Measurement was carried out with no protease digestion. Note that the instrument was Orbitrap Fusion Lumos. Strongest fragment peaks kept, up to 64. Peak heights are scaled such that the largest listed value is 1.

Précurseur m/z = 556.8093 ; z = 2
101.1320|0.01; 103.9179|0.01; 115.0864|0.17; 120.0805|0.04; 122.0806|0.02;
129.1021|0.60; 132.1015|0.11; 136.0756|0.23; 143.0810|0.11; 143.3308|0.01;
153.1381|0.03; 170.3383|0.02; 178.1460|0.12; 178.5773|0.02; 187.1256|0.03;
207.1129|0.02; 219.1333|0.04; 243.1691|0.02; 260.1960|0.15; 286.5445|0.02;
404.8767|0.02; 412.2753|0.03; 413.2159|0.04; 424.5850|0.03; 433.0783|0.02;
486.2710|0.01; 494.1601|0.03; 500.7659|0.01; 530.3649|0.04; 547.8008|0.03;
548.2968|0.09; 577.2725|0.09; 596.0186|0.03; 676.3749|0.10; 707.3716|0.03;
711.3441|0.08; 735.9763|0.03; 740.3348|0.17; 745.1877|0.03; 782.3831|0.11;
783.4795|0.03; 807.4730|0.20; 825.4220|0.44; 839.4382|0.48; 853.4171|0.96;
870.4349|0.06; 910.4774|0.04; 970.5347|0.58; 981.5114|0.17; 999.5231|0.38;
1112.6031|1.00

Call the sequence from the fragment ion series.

A precursor at m/z 556.8093 with charge 2+ means a neutral mass of 1111.604 Da.

In the y series, reading runs from the C-terminus and begins at water plus a proton (19.018):
y1 132.1015: +113.0837 = L/I
y2 260.1960: +128.0945 = K
y? 807.4730: +547.2770 = a gap, not read here
y? 970.5347: +163.0617 = Y
Last y ion to whole peptide (MH+): 142.08 = perhaps A + A

b series, read from the N-terminus, starting from a proton (1.007):
b2 143.0810: +142.0737 = perhaps A + A
b? 577.2725: +434.1915 = a gap, not read here
b? 740.3348: +163.0623 = Y
b? 853.4171: +113.0823 = L/I
b? 981.5114: +128.0943 = K
From the end of the b ladder to the whole peptide (MH+, less water): 113.09 = L/I

From b 577.2725, y 807.4730 and the neutral mass: 271.13 = tentatively D + R, order unknown

Putting the steps together: [142.0737 Da]Y[271.13 Da]YLKL. This is not a full sequence. L is written for L/I.

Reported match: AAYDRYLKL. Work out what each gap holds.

AA accounts for the 142.0737 gap (calc. 142.074).
DR accounts for the 271.13 gap (calc. 271.128).
Peptide mass: 1111.603 Da (calculated).

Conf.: confident, 99%
Identified fragments: parent (1112.6031), b7 (853.4171), y7 (970.5347), a7 (825.4220), imm(Y) (136.0756), y6 (807.4730), b6 (740.3348), a2 (115.0864), b8 (981.5114), y2 (260.1960), y1 (132.1015), b2 (143.0810), b5 (577.2725), parent-NH3^2 (548.2968), parent-H2O^2 (547.8008), y2-NH3 (243.1691)